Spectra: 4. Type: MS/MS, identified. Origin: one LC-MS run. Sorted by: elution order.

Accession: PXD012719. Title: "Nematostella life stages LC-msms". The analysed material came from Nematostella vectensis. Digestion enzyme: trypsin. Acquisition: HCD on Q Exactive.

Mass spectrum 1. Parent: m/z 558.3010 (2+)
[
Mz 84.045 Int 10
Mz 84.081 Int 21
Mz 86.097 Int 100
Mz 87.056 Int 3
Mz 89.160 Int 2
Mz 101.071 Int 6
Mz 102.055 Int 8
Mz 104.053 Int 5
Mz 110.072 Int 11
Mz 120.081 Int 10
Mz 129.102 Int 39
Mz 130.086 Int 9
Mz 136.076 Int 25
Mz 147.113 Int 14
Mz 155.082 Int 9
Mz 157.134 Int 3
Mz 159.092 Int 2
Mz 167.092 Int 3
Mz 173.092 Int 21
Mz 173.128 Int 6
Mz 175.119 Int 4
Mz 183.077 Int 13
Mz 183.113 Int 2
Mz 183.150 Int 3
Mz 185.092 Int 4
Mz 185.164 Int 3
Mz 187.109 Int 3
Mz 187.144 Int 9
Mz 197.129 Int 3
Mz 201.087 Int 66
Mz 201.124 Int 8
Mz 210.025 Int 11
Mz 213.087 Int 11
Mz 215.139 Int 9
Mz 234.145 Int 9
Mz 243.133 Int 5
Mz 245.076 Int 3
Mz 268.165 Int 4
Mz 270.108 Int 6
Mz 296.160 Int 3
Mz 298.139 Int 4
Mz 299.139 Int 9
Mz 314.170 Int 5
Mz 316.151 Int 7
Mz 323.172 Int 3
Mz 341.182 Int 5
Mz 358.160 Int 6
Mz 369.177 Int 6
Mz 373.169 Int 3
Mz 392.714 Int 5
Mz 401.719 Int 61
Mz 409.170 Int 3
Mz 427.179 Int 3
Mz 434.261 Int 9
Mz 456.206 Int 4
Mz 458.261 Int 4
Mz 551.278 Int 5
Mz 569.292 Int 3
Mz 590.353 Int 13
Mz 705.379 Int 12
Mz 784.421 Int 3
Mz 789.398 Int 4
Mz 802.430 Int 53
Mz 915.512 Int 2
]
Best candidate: EALPDGVSISK
Confidence: 99%
Molecular formula: C48H82N12O18; Error: +0.4 ppm; Protein's organism: Nematostella vectensis
Ions assigned:
[
Mz 84.045 Int 10 <immonium E-H2O>
Mz 84.081 Int 21 <immonium K-NH3>
Mz 86.097 Int 100 <immonium L/I>
Mz 87.056 Int 3 <unknown>
Mz 89.160 Int 2 <unknown>
Mz 101.071 Int 6 <unknown>
Mz 102.055 Int 8 <a1>
Mz 104.053 Int 5 <unknown>
Mz 110.072 Int 11 <unknown>
Mz 120.081 Int 10 <unknown>
Mz 129.102 Int 39 <y1-H2O>
Mz 130.086 Int 9 <y1-NH3>
Mz 136.076 Int 25 <unknown>
Mz 147.113 Int 14 <y1>
Mz 155.082 Int 9 <unknown>
Mz 157.134 Int 3 <unknown>
Mz 159.092 Int 2 <unknown>
Mz 167.092 Int 3 <unknown>
Mz 173.092 Int 21 <a2>
Mz 173.128 Int 6 <int SI-CO>
Mz 175.119 Int 4 <unknown>
Mz 183.077 Int 13 <b2-H2O>
Mz 183.113 Int 2 <int SI-H2O>
Mz 183.150 Int 3 <unknown>
Mz 185.092 Int 4 <int PD-CO>
Mz 185.164 Int 3 <unknown>
Mz 187.109 Int 3 <int VS>
Mz 187.144 Int 9 <unknown>
Mz 197.129 Int 3 <unknown>
Mz 201.087 Int 66 <b2>
Mz 201.124 Int 8 <int SI>
Mz 210.025 Int 11 <unknown>
Mz 213.087 Int 11 <int PD>
Mz 215.139 Int 9 <unknown>
Mz 234.145 Int 9 <y2>
Mz 243.133 Int 5 <unknown>
Mz 245.076 Int 3 <unknown>
Mz 268.165 Int 4 <unknown>
Mz 270.108 Int 6 <int PDG>
Mz 296.160 Int 3 <b3-H2O>
Mz 298.139 Int 4 <unknown>
Mz 299.139 Int 9 <unknown>
Mz 314.170 Int 5 <b3>
Mz 316.151 Int 7 <unknown>
Mz 323.172 Int 3 <unknown>
Mz 341.182 Int 5 <unknown>
Mz 358.160 Int 6 <unknown>
Mz 369.177 Int 6 <int PDGV>
Mz 373.169 Int 3 <unknown>
Mz 392.714 Int 5 <y8-H2O^2+>
Mz 401.719 Int 61 <y8^2+>
Mz 409.170 Int 3 <unknown>
Mz 427.179 Int 3 <unknown>
Mz 434.261 Int 9 <y4>
Mz 456.206 Int 4 <int PDGVS>
Mz 458.261 Int 4 <y9^2+>
Mz 551.278 Int 5 <unknown>
Mz 569.292 Int 3 <int PDGVSI>
Mz 590.353 Int 13 <y6>
Mz 705.379 Int 12 <y7>
Mz 784.421 Int 3 <y8-H2O>
Mz 789.398 Int 4 <unknown>
Mz 802.430 Int 53 <y8>
Mz 915.512 Int 2 <y9>
]

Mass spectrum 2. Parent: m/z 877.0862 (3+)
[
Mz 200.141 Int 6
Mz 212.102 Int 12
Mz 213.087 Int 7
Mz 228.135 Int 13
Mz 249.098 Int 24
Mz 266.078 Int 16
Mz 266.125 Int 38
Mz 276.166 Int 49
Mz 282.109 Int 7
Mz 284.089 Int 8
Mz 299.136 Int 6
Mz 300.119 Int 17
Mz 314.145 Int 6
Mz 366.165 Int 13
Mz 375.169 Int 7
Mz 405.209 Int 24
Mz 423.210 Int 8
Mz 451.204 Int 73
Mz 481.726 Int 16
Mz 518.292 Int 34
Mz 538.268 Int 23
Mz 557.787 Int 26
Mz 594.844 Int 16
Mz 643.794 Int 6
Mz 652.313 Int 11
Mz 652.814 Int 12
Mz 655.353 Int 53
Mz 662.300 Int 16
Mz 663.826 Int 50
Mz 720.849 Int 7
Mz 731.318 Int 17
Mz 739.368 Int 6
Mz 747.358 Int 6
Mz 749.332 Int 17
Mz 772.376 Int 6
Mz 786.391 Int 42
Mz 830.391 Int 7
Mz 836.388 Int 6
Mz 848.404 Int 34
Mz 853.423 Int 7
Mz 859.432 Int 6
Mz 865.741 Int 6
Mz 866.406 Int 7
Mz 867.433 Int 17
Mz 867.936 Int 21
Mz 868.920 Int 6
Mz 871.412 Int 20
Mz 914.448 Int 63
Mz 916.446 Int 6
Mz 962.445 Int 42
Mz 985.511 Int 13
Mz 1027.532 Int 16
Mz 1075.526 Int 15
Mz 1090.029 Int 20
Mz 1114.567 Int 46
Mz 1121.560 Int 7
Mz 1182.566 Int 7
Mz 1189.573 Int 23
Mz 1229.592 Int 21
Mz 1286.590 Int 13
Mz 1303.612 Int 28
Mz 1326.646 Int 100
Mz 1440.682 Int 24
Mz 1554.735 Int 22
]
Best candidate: HQGQPNSVNLNNPDSIQMHLETR
Confidence: 99%
Molecular formula: C108H173N37O38S; Error: -3.6 ppm; Protein's organism: Nematostella vectensis
Ions assigned:
[
Mz 200.141 Int 6 <int NL-CO>
Mz 212.102 Int 12 <int PN>
Mz 213.087 Int 7 <int PD>
Mz 228.135 Int 13 <int NL>
Mz 249.098 Int 24 <b2-NH3>
Mz 266.078 Int 16 <unknown>
Mz 266.125 Int 38 <b2>
Mz 276.166 Int 49 <y2>
Mz 282.109 Int 7 <int PDS-H2O>
Mz 284.089 Int 8 <unknown>
Mz 299.136 Int 6 <int PNS>
Mz 300.119 Int 17 <int PDS>
Mz 314.145 Int 6 <int QGQ>
Mz 366.165 Int 13 <b7-H2O^2+>
Mz 375.169 Int 7 <b7^2+>
Mz 405.209 Int 24 <y3>
Mz 423.210 Int 8 <a4>
Mz 451.204 Int 73 <b4>
Mz 481.726 Int 16 <b9^2+>
Mz 518.292 Int 34 <y4>
Mz 538.268 Int 23 <b10^2+>
Mz 557.787 Int 26 <y9^2+>
Mz 594.844 Int 16 <unknown>
Mz 643.794 Int 6 <b12-NH3^2+>
Mz 652.313 Int 11 <b12^2+>
Mz 652.814 Int 12 <b12^2+ isotope>
Mz 655.353 Int 53 <y5>
Mz 662.300 Int 16 <b6>
Mz 663.826 Int 50 <y11^2+>
Mz 720.849 Int 7 <y12^2+>
Mz 731.318 Int 17 <b7-H2O>
Mz 739.368 Int 6 <unknown>
Mz 747.358 Int 6 <unknown>
Mz 749.332 Int 17 <b7>
Mz 772.376 Int 6 <unknown>
Mz 786.391 Int 42 <y6>
Mz 830.391 Int 7 <b8-H2O>
Mz 836.388 Int 6 <unknown>
Mz 848.404 Int 34 <b8>
Mz 853.423 Int 7 <unknown>
Mz 859.432 Int 6 <unknown>
Mz 865.741 Int 6 <unknown>
Mz 866.406 Int 7 <unknown>
Mz 867.433 Int 17 <unknown>
Mz 867.936 Int 21 <unknown>
Mz 868.920 Int 6 <unknown>
Mz 871.412 Int 20 <precursor-NH3^3+>
Mz 914.448 Int 63 <y7>
Mz 916.446 Int 6 <unknown>
Mz 962.445 Int 42 <b9>
Mz 985.511 Int 13 <unknown>
Mz 1027.532 Int 16 <y8>
Mz 1075.526 Int 15 <b10>
Mz 1090.029 Int 20 <y19^2+>
Mz 1114.567 Int 46 <y9>
Mz 1121.560 Int 7 <unknown>
Mz 1182.566 Int 7 <y21^2+>
Mz 1189.573 Int 23 <b11>
Mz 1229.592 Int 21 <y10>
Mz 1286.590 Int 13 <b12-NH3>
Mz 1303.612 Int 28 <b12>
Mz 1326.646 Int 100 <y11>
Mz 1440.682 Int 24 <y12>
Mz 1554.735 Int 22 <y13>
]

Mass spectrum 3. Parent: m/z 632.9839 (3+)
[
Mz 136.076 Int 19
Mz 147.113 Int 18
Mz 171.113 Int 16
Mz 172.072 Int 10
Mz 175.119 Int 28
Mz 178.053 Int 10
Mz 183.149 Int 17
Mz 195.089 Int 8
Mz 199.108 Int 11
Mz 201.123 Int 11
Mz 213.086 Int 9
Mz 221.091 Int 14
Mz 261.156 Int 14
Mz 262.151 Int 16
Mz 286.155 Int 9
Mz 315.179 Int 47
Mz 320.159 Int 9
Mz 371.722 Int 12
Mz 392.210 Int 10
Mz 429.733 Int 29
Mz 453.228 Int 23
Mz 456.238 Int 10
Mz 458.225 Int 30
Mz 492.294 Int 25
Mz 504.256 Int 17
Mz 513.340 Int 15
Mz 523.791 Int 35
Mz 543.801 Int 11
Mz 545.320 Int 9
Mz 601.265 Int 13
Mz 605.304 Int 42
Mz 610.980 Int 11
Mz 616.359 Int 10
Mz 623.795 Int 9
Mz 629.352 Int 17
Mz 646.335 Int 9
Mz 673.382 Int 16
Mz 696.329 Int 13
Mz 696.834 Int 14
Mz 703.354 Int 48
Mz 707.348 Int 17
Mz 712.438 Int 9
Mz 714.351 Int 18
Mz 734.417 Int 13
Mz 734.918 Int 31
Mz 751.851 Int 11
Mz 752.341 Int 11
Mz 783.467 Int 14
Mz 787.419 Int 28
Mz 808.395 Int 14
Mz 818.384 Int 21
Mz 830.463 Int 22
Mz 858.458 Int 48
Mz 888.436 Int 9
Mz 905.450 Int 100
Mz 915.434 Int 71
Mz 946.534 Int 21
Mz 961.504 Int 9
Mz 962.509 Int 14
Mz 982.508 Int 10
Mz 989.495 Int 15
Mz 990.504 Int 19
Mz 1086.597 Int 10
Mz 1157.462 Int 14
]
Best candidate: GVIHFTQQAPDGPC[Carbamidomethyl]TLR
Confidence: 90%
Molecular formula: C82H129N25O25S; Error: -0.7 ppm; Protein's organism: Nematostella vectensis
Ions assigned:
[
Mz 136.076 Int 19 <unknown>
Mz 147.113 Int 18 <unknown>
Mz 171.113 Int 16 <unknown>
Mz 172.072 Int 10 <unknown>
Mz 175.119 Int 28 <y1>
Mz 178.053 Int 10 <unknown>
Mz 183.149 Int 17 <unknown>
Mz 195.089 Int 8 <unknown>
Mz 199.108 Int 11 <unknown>
Mz 201.123 Int 11 <unknown>
Mz 213.086 Int 9 <unknown>
Mz 221.091 Int 14 <unknown>
Mz 261.156 Int 14 <unknown>
Mz 262.151 Int 16 <unknown>
Mz 286.155 Int 9 <unknown>
Mz 315.179 Int 47 <unknown>
Mz 320.159 Int 9 <unknown>
Mz 371.722 Int 12 <unknown>
Mz 392.210 Int 10 <b7^2+>
Mz 429.733 Int 29 <unknown>
Mz 453.228 Int 23 <unknown>
Mz 456.238 Int 10 <b8^2+>
Mz 458.225 Int 30 <y8^2+>
Mz 492.294 Int 25 <unknown>
Mz 504.256 Int 17 <unknown>
Mz 513.340 Int 15 <unknown>
Mz 523.791 Int 35 <unknown>
Mz 543.801 Int 11 <unknown>
Mz 545.320 Int 9 <unknown>
Mz 601.265 Int 13 <unknown>
Mz 605.304 Int 42 <unknown>
Mz 610.980 Int 11 <unknown>
Mz 616.359 Int 10 <unknown>
Mz 623.795 Int 9 <unknown>
Mz 629.352 Int 17 <unknown>
Mz 646.335 Int 9 <y5>
Mz 673.382 Int 16 <unknown>
Mz 696.329 Int 13 <unknown>
Mz 696.834 Int 14 <unknown>
Mz 703.354 Int 48 <y6>
Mz 707.348 Int 17 <unknown>
Mz 712.438 Int 9 <unknown>
Mz 714.351 Int 18 <unknown>
Mz 734.417 Int 13 <unknown>
Mz 734.918 Int 31 <unknown>
Mz 751.851 Int 11 <unknown>
Mz 752.341 Int 11 <unknown>
Mz 783.467 Int 14 <unknown>
Mz 787.419 Int 28 <unknown>
Mz 808.395 Int 14 <unknown>
Mz 818.384 Int 21 <y7>
Mz 830.463 Int 22 <unknown>
Mz 858.458 Int 48 <unknown>
Mz 888.436 Int 9 <unknown>
Mz 905.450 Int 100 <unknown>
Mz 915.434 Int 71 <y8>
Mz 946.534 Int 21 <unknown>
Mz 961.504 Int 9 <unknown>
Mz 962.509 Int 14 <unknown>
Mz 982.508 Int 10 <b9>
Mz 989.495 Int 15 <unknown>
Mz 990.504 Int 19 <unknown>
Mz 1086.597 Int 10 <unknown>
Mz 1157.462 Int 14 <unknown>
]

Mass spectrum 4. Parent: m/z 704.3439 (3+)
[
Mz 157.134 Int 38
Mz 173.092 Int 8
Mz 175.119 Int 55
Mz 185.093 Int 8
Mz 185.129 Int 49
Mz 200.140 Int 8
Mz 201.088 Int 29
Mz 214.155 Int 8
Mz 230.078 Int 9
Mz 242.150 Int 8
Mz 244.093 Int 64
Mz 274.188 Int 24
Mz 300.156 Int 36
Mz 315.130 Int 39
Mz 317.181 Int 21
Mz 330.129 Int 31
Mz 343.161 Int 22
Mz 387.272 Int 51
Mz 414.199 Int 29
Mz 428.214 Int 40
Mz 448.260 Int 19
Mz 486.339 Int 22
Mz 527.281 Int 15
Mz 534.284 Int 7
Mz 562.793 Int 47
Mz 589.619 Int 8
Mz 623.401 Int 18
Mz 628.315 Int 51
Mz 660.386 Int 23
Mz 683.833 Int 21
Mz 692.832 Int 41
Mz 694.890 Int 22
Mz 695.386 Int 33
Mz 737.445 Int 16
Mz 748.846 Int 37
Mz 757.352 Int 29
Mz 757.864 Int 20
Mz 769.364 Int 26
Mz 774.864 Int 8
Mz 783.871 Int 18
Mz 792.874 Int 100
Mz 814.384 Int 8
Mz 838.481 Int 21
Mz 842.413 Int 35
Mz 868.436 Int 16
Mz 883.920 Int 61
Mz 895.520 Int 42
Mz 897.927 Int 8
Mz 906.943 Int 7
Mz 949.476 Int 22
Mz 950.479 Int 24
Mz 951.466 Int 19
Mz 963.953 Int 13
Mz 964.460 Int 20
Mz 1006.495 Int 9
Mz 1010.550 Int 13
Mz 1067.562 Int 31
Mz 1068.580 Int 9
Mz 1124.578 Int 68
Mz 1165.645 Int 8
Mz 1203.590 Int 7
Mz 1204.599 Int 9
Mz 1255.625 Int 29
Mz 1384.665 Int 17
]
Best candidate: IADQVAEEMGGDGTNHVLVR
Confidence: 99%
Molecular formula: C87H143N27O32S; Error: -0.7 ppm; Protein's organism: Nematostella vectensis
Ions assigned:
[
Mz 157.134 Int 38 <a2>
Mz 173.092 Int 8 <int AE-CO>
Mz 175.119 Int 55 <y1>
Mz 185.093 Int 8 <unknown>
Mz 185.129 Int 49 <b2>
Mz 200.140 Int 8 <unknown>
Mz 201.088 Int 29 <int AE>
Mz 214.155 Int 8 <unknown>
Mz 230.078 Int 9 <int GGD>
Mz 242.150 Int 8 <unknown>
Mz 244.093 Int 64 <int DQ>
Mz 274.188 Int 24 <y2>
Mz 300.156 Int 36 <b3>
Mz 315.130 Int 39 <int ADQ>
Mz 317.181 Int 21 <unknown>
Mz 330.129 Int 31 <int AEE>
Mz 343.161 Int 22 <int DQV>
Mz 387.272 Int 51 <y3>
Mz 414.199 Int 29 <int ADQV>
Mz 428.214 Int 40 <b4>
Mz 448.260 Int 19 <y8^2+>
Mz 486.339 Int 22 <y4>
Mz 527.281 Int 15 <b5>
Mz 534.284 Int 7 <y10^2+>
Mz 562.793 Int 47 <y11^2+>
Mz 589.619 Int 8 <unknown>
Mz 623.401 Int 18 <y5>
Mz 628.315 Int 51 <y12^2+>
Mz 660.386 Int 23 <unknown>
Mz 683.833 Int 21 <y13-H2O^2+>
Mz 692.832 Int 41 <y13^2+>
Mz 694.890 Int 22 <unknown>
Mz 695.386 Int 33 <unknown>
Mz 737.445 Int 16 <y6>
Mz 748.846 Int 37 <y14-NH3^2+>
Mz 757.352 Int 29 <y14^2+>
Mz 757.864 Int 20 <unknown>
Mz 769.364 Int 26 <unknown>
Mz 774.864 Int 8 <unknown>
Mz 783.871 Int 18 <y15-H2O^2+>
Mz 792.874 Int 100 <y15^2+>
Mz 814.384 Int 8 <unknown>
Mz 838.481 Int 21 <y7>
Mz 842.413 Int 35 <y16^2+>
Mz 868.436 Int 16 <unknown>
Mz 883.920 Int 61 <unknown>
Mz 895.520 Int 42 <y8>
Mz 897.927 Int 8 <y17-NH3^2+>
Mz 906.943 Int 7 <unknown>
Mz 949.476 Int 22 <unknown>
Mz 950.479 Int 24 <unknown>
Mz 951.466 Int 19 <unknown>
Mz 963.953 Int 13 <y18^2+>
Mz 964.460 Int 20 <y18^2+ isotope>
Mz 1006.495 Int 9 <unknown>
Mz 1010.550 Int 13 <y9>
Mz 1067.562 Int 31 <y10>
Mz 1068.580 Int 9 <unknown>
Mz 1124.578 Int 68 <y11>
Mz 1165.645 Int 8 <unknown>
Mz 1203.590 Int 7 <unknown>
Mz 1204.599 Int 9 <unknown>
Mz 1255.625 Int 29 <y12>
Mz 1384.665 Int 17 <y13>
]